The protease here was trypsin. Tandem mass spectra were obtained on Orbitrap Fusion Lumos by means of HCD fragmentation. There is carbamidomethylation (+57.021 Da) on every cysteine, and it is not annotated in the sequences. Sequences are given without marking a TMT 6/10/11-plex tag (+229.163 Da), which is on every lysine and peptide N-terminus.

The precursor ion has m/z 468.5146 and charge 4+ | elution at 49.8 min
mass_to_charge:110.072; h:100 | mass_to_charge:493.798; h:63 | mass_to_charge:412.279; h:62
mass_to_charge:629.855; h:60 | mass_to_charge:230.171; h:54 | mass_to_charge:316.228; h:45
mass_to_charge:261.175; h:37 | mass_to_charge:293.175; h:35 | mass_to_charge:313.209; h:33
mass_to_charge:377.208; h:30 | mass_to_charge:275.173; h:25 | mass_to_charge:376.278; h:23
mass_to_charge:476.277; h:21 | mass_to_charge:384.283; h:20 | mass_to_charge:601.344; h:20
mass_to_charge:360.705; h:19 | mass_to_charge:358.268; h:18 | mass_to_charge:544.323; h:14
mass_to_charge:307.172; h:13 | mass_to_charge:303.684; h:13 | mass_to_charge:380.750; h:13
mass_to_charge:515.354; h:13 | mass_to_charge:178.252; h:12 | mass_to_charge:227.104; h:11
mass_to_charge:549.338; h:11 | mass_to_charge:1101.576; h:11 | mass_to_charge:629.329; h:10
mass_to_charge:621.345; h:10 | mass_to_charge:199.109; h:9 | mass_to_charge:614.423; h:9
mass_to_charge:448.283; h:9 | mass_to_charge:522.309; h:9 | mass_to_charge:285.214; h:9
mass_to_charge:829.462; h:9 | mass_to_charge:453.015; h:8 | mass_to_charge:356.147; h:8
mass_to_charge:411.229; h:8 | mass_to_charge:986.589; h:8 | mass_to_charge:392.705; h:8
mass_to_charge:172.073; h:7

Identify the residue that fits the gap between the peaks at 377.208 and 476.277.
The gap is 99.069, which matches valine (V), residue mass 99.068.

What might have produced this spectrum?
M[+15.9949]VHGNTPEEVRK
Confidence: 99%
Runners-up: -

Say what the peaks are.
mz,ion
110.072,imm. H
172.073,internal-GN
199.109,internal-TP
227.104,internal-PE
230.171,intact tag
307.172,b3 2+
316.228,y3 2+
356.147,internal-PEE
358.268,y1-H2O
376.278,y1
377.208,b1
380.750,y4 2+
392.705,b5 2+
412.279,b2-CH4SO
448.283,a2
476.277,b2
493.798,y6 2+
515.354,y2-NH3
544.323,y7 2+
549.338,b3-CH4SO
601.344,y8 2+
614.423,y3-NH3
621.345,y9-NH3 2+
629.855,y9 2+
986.589,y6

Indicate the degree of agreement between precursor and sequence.
Against the calculated m/z of 468.5107, the error is +8.3 ppm.